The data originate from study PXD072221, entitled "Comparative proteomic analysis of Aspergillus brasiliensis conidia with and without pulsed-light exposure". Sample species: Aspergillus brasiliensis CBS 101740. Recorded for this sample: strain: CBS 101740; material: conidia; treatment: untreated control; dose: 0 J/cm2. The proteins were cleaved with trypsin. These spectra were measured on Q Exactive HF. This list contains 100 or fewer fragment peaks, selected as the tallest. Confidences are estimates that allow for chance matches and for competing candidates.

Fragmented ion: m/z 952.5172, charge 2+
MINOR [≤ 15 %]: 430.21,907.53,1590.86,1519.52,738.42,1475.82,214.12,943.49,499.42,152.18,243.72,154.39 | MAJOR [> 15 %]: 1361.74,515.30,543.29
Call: KWDIPELDKYGIISAR (60%)
Assignments:
mz,ion
907.53,y8
1361.74,y12
430.21,b3 +KWD
543.29,b4 +I
515.30,a4